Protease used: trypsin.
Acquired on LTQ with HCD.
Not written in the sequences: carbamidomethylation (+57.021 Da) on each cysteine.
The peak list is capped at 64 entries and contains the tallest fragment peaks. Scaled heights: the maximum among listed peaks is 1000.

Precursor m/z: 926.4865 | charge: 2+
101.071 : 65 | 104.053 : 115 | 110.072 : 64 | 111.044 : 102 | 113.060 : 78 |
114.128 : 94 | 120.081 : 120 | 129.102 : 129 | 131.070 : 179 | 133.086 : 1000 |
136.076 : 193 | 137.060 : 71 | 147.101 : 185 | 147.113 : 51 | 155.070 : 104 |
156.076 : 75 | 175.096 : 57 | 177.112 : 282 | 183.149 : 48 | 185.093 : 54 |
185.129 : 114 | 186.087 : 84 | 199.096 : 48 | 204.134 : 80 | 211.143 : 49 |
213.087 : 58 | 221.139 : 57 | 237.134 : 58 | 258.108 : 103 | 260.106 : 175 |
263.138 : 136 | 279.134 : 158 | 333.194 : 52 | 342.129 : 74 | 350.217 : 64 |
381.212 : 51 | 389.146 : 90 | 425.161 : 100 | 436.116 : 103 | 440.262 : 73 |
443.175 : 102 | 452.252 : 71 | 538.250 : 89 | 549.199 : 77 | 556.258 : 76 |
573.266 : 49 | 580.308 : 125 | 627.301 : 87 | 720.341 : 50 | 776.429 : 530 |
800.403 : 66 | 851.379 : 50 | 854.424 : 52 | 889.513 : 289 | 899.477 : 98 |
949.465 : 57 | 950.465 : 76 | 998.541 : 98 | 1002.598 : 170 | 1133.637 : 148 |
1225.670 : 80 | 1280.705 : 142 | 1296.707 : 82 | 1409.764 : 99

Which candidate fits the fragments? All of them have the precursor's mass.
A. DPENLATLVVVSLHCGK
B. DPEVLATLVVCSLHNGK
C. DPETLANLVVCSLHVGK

C.

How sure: secure
Fragment ions: y1-H2O 129.102; b4 443.175; b4-H2O 425.161; y8 899.477; y9 998.541; b5-H2O 538.250; b6 627.301; y12 1296.707; y2 204.134; y11 1225.670; b5 556.258; b3 342.129; y4 440.262; y7 800.403; Imm-H 110.072; b2 213.087; a2 185.093; b8 854.424; y1 147.113